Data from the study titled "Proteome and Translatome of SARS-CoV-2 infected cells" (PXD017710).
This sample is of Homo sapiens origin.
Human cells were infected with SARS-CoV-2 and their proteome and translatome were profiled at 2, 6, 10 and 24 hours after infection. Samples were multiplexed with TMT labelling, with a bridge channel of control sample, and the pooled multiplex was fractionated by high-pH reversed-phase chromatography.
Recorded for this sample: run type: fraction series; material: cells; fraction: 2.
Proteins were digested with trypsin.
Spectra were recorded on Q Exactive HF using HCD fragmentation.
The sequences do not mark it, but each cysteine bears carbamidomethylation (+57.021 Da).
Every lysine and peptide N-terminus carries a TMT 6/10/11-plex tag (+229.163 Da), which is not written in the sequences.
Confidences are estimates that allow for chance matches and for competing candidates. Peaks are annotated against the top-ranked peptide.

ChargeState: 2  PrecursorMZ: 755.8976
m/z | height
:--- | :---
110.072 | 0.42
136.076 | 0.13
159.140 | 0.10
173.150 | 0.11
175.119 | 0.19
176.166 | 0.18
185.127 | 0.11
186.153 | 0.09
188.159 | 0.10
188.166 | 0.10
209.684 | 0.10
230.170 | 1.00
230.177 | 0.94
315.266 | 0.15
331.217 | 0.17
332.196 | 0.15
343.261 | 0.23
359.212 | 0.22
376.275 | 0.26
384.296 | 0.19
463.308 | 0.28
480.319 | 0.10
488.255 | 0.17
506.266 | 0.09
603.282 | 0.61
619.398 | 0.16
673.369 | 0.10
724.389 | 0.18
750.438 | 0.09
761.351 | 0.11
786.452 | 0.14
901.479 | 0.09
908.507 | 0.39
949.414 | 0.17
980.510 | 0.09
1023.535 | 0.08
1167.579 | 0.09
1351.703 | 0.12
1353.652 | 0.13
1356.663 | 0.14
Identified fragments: 230.17 = cleaved tag, 331.22 = a1, 359.21 = b1, 376.28 = y1, 463.31 = y2, 488.26 = b2, 603.28 = b3, 619.40 = y4, 750.44 = y5, 761.35 = b5, 908.51 = y7, 949.41 = b7, 1023.54 = y8
Candidates, best first: {"EEN(deam)GTMGVSK": "99%"}
Modifications: deamidation on N3
Molecular formula: C57[13C]8H109N13[15N]2O23S
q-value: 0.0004
Organism: Homo sapiens
Measured neutral mass: 1509.781 Da